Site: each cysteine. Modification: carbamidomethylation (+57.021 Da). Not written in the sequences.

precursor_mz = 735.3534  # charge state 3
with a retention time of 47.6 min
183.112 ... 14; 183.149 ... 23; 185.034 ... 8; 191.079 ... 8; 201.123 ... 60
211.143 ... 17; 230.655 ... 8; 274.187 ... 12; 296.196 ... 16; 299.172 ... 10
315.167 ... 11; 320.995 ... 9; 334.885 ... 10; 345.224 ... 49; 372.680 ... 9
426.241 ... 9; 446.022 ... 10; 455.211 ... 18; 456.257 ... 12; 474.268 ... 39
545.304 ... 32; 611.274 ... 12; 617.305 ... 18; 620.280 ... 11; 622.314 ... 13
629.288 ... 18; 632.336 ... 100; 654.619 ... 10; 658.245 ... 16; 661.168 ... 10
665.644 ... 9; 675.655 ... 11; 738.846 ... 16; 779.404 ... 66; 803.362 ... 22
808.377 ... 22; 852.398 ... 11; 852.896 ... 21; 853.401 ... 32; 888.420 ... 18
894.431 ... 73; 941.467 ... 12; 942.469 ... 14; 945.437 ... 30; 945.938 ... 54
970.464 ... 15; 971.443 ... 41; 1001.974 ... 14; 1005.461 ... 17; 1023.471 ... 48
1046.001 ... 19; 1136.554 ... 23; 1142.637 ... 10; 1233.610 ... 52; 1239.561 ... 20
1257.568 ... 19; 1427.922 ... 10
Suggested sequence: LSINAVEGYPLEDFSAEAVR and an aluminium ion in place of three protons (+23.958 Da), position not fixed by the fragments 90%
Measured neutral mass: 2203.038 Da
Peak identities: b2-H2O+ (183.112); internal PL-CO (183.149); b2+ (201.123); internal PL (211.143); y2+ (274.187); b3-H2O+ (296.196); internal INA (299.172); internal SIN (315.167); y3+ (345.224); internal PLED (455.211); y4-H2O+ (456.257); y4+ (474.268); y5+ (545.304); y11++ (617.305); y6+ (632.336); y7+ (779.404); b8+ (808.377); y8+ (894.431); b9+ (971.443); y9-H2O+ (1005.461); y9+ (1023.471); y10+ (1136.554); y11+ (1233.610)

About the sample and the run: The sample analysed here came from Thermochaetoides thermophila. Sample conditions: material: purified mitochondrial complex I. The proteins had been digested by trypsin. Mass spectrometer: Orbitrap Fusion Lumos. Fragmentation method: HCD.